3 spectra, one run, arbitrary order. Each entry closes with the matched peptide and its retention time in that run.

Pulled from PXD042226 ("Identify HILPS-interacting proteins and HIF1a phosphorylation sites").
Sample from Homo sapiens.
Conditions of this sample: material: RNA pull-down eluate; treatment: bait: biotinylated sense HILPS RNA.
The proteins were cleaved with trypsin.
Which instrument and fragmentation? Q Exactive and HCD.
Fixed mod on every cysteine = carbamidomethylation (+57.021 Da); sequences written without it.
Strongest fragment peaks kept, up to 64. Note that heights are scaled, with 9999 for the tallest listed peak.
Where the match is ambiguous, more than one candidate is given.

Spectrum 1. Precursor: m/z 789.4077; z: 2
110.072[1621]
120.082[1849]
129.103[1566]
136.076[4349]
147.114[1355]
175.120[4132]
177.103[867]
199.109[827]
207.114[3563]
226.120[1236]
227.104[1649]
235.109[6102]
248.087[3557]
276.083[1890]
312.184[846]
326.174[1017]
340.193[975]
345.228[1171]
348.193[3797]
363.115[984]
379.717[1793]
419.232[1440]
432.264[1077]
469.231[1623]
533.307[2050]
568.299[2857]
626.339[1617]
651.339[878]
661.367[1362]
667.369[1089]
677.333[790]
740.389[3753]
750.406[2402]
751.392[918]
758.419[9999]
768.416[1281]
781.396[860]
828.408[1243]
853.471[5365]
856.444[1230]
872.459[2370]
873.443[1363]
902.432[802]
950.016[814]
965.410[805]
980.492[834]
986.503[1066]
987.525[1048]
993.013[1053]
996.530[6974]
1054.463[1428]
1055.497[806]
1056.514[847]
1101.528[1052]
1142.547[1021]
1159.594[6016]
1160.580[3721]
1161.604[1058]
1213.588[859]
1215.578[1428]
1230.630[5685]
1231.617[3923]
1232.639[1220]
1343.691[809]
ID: AYIAYE[Methyl]LNSVQHR, 90%
Ion assignments:
y8: 996.530
b2: 235.109
y9: 1159.594
y10: 1230.630
y7: 853.471
imm. Y: 136.076
y1: 175.120
b3: 348.193
y6: 740.389
a2: 207.114
imm. H: 110.072
y5: 626.339
b4: 419.232
y2: 312.184
Recorded at 80.0 min

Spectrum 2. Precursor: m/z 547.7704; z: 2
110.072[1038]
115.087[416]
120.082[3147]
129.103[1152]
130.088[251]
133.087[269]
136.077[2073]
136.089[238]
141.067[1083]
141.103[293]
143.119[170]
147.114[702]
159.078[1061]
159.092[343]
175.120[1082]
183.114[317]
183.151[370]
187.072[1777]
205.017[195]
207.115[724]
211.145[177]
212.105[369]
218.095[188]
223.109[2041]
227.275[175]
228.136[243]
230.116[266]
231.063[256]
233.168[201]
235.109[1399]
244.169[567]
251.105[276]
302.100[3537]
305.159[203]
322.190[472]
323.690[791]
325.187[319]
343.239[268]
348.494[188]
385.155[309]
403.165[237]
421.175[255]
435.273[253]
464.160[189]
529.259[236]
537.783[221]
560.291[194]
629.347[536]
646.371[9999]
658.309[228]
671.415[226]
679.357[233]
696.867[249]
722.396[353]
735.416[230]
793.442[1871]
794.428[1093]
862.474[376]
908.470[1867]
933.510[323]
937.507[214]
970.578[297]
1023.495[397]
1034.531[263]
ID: ADDFPNLFR, 99%
Ion assignments:
y5: 646.371
b3: 302.100
imm. F: 120.082
y6: 793.442
y7: 908.470
b2: 187.072
y1: 175.120
a2: 159.078
y5++: 323.690
y5-NH3: 629.347
y2: 322.190
y8: 1023.495
internal PN: 212.105
internal PNL: 325.187
internal DD: 231.063
y3: 435.273
internal NL: 228.136
y2-NH3: 305.159
Recorded at 88.8 min

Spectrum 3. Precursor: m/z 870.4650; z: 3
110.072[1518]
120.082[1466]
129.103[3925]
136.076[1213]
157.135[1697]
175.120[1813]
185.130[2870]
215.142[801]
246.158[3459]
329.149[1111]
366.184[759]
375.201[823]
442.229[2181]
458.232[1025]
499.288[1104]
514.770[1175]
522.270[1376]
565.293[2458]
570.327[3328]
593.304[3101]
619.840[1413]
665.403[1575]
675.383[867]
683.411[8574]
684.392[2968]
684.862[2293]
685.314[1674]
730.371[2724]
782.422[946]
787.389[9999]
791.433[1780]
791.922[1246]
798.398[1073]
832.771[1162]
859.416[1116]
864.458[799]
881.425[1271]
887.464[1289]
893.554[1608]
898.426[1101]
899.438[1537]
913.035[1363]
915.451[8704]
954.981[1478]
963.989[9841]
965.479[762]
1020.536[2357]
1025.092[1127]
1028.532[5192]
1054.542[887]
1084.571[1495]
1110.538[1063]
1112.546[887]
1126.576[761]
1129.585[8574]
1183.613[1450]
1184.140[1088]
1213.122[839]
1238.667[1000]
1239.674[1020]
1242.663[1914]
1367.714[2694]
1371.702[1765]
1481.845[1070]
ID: IAAGEKIPLSQ[Deamidated]EEITLQGHAFEAR, 90%
Ion assignments:
y7: 787.389
y17++: 963.989
y8: 915.451
b7: 683.411
y10: 1129.585
y9: 1028.532
y2: 246.158
b6: 570.327
y5: 593.304
b2: 185.130
y6: 730.371
b13: 1367.714
y10++: 565.293
y18++: 1020.536
b5: 442.229
y11: 1242.663
y1: 175.120
b15++: 791.433
y12: 1371.702
a2: 157.135
b9: 893.554
b7-H2O: 665.403
imm. H: 110.072
y19++: 1084.571
y17-H2O++: 954.981
imm. F: 120.082
b12++: 619.840
y4: 522.270
y9++: 514.770
y23+++: 832.771
internal AAGE: 329.149
y8-NH3: 898.426
y8++: 458.232
b12 iso1: 1239.674
b12: 1238.667
b15-H2O++: 782.422
y10-NH3: 1112.546
y22++: 1213.122
y3: 375.201
internal IT: 215.142
prec-H2O+++: 864.458
Recorded at 84.6 min